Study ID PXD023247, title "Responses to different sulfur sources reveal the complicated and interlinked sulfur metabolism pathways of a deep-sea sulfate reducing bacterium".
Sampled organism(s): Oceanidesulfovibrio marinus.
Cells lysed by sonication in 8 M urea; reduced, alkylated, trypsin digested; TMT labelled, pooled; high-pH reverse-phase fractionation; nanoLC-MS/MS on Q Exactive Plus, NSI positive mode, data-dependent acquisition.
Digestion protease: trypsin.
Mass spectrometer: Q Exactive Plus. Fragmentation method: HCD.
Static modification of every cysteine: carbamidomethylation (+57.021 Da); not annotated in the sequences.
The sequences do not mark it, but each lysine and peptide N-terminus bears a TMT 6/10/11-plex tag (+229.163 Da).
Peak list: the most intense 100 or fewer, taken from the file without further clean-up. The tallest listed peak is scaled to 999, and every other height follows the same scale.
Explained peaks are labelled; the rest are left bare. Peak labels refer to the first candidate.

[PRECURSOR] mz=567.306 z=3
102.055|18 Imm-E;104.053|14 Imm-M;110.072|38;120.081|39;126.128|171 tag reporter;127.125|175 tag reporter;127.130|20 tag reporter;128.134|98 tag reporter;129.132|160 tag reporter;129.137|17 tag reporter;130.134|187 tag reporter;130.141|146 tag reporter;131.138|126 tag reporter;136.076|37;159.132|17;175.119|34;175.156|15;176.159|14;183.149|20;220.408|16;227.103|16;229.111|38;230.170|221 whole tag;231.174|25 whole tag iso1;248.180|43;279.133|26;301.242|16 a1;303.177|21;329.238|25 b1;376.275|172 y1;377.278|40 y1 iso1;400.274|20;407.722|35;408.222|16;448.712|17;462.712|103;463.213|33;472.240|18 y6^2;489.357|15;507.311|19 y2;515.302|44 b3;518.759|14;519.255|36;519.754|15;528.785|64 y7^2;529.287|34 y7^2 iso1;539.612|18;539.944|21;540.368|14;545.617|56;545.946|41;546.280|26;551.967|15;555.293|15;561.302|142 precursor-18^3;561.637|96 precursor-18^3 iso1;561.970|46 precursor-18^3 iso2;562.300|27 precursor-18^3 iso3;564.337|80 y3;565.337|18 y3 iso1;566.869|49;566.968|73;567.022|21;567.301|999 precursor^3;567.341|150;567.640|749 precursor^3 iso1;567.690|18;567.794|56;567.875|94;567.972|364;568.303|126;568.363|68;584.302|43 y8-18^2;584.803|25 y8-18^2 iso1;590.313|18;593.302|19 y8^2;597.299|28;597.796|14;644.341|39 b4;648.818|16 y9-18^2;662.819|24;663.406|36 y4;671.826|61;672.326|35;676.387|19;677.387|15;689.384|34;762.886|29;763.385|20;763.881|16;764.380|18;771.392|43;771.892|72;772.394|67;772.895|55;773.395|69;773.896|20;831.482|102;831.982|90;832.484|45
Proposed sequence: VGEEIEIVGMK with a calcium ion in place of two protons (+37.947 Da); the site is not settled (probable)
Observed mass: 1698.896 Da